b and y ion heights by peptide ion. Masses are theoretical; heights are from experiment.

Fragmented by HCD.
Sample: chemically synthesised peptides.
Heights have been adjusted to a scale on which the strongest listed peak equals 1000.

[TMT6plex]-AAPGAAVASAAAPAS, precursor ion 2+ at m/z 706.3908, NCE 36
177.087 43 <y2>
274.140 828 <y3>
301.207 75 <b1>
345.177 97 <y4>
372.244 269 <b2>
526.319 32 <b4>
597.356 215 <b5>
668.393 1000 <b6>
767.461 226 <b7>
838.498 118 <b8>
925.530 75 <b9>
996.568 97 <b10>
1067.605 183 <b11>
1138.642 97 <b12>

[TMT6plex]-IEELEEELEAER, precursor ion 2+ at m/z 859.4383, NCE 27
175.119 710 <y1>
343.254 1000 <b1>
375.199 450 <y3>
472.297 190 <b2>
601.339 490 <b3>
617.325 260 <y5>
714.424 230 <b4>
746.368 320 <y6>
843.466 460 <b5>
875.411 340 <y7>
972.509 550 <b6>
1004.453 280 <y8>
1101.551 640 <b7>
1117.537 360 <y9>
1214.635 260 <b8>
1246.580 330 <y10>
1343.678 710 <b9>
1375.622 940 <y11>
1414.715 220 <b10>
1543.758 530 <b11>

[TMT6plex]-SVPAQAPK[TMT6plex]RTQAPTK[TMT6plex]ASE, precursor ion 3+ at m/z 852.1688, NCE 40
148.060 60 <y1>
317.202 1000 <b1>
416.271 650 <b2>
584.361 70 <b4>
663.387 60 <y4>
697.438 30 <b9 2+>
712.419 150 <b5>
783.456 100 <b6>
811.991 30 <b11 2+>
847.509 30 <b12 2+>
861.488 200 <y6>
886.525 80 <y12 2+>
922.044 50 <y13 2+>
932.525 90 <y7>
1021.592 20 <y15 2+>
1060.584 30 <y8>
1070.118 270 <y16 2+>
1119.652 40 <y17 2+>
1161.631 40 <y9>

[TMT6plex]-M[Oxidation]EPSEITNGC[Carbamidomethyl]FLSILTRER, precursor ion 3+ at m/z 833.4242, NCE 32
175.119 667 <y1>
506.248 333 <b2>
676.361 1000 <y11 2+>
819.376 333 <b5>
840.448 167 <y14 2+>
932.460 167 <b6>
997.012 500 <y17 2+>

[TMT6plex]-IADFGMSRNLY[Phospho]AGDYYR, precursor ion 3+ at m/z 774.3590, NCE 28
175.119 190 <y1>
343.254 180 <b1>
414.291 60 <b2>
501.246 20 <y3>
529.318 950 <b3>
554.295 260 <b8 2+>
611.316 170 <b9 2+>
667.858 280 <b10 2+>
676.387 30 <b4>
685.798 20 <y10 2+>
729.314 30 <y11 2+>
733.408 70 <b5>
864.449 60 <b6>
896.879 1000 <y14 2+>
954.393 30 <y15 2+>
987.361 130 <y7>
989.911 130 <y16 2+>
1073.979 90 <b16 2+>
1100.445 40 <y8>
1214.488 30 <y9>

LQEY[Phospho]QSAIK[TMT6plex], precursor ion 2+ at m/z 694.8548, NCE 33
242.150 380 <b2>
371.193 220 <b3>
376.276 1000 <y1>
489.360 550 <y2>
560.397 390 <y3>
614.222 120 <b4>
638.313 70 <y8 2+>
647.429 740 <y4>
742.281 60 <b5>
775.488 300 <y5>
1018.517 230 <y6>
1147.560 230 <y7>

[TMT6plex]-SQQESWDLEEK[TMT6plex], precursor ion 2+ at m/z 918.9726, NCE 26
317.202 190 <b1>
376.276 530 <y1>
445.261 240 <b2>
505.318 430 <y2>
573.319 260 <b3>
634.361 170 <y3>
702.362 440 <b4>
747.445 970 <y4>
789.394 200 <b5>
862.472 220 <y5>
975.473 170 <b6>
1048.551 180 <y6>
1090.500 1000 <b7>
1135.583 340 <y7>
1203.584 160 <b8>
1264.626 180 <y8>
1332.627 300 <b9>
1392.684 140 <y9>
1461.670 330 <b10>
1520.743 140 <y10>

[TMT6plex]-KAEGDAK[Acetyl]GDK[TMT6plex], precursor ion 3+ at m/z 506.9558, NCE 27
359.718 230 <y4 2+>
365.700 50 <b5 2+>
376.276 140 <y1>
395.237 70 <y5 2+>
401.219 50 <b6 2+>
429.302 60 <b2>
481.261 10 <y7 2+>
486.272 250 <b7 2+>
491.303 140 <y2>
514.782 40 <b8 2+>
548.324 1000 <y3>
558.345 50 <b3>
572.296 20 <b9 2+>
615.366 30 <b4>
718.430 140 <y4>
730.393 120 <b5>
789.467 20 <y5>
801.430 150 <b6>

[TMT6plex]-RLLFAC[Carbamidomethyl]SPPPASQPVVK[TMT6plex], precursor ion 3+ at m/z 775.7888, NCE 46
193.639 90 <b1 2+>
250.181 50 <b2 2+>
306.723 100 <b3 2+>
376.276 1000 <y1>
380.258 210 <b4 2+>
386.271 270 <b1>
415.776 210 <b5 2+>
475.344 840 <y2>
479.300 20 <y7 2+>
495.791 280 <b6 2+>
499.355 70 <b2>
527.827 10 <y8 2+>
539.307 180 <b7 2+>
574.413 260 <y3>
576.353 30 <y9 2+>
587.834 110 <b8 2+>
612.439 110 <b3>
636.360 40 <b9 2+>
671.465 640 <y4>
759.508 180 <b4>
799.524 10 <y5>
830.545 180 <b5>
886.556 30 <y6>
957.593 20 <y7>
990.576 50 <b6>
1054.646 30 <y8>
1077.608 60 <b7>
1151.699 10 <y9>